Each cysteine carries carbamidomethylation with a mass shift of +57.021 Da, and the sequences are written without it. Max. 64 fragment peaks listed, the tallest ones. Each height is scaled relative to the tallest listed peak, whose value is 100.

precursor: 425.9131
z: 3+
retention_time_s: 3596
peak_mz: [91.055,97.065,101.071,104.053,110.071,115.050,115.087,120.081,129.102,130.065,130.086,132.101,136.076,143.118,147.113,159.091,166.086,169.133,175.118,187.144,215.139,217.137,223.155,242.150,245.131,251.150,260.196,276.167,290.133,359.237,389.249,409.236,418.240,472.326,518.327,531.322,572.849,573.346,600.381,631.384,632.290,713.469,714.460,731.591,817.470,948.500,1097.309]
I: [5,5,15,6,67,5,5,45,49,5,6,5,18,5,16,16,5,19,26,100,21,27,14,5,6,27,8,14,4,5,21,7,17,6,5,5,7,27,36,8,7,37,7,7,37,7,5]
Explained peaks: 187.14 = a2; 817.47 = y5; 175.12 = y1; 215.14 = b2; 389.25 = y3; 159.09 = immonium W; 276.17 = y2; 631.38 = y4; 948.50 = y6; 409.24 = y5^2; 104.05 = immonium M
Putative IDs: {"TIIMWK[GG]LTR": 0.99}
Mods: a diglycine remnant of ubiquitin on K6
Intensity explained: 33%
Bond coverage: 7 of 8
Organism: Mus musculus

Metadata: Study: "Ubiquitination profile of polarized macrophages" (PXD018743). The biological material was derived from Mus musculus. Sample conditions: material: macrophages; treatment: vehicle (PBS); extract: K-ε-GG ubiquitin remnant peptide enrichment. Protease for the digest: trypsin. The fragmentation method was HCD, and the measurements were made on Q Exactive.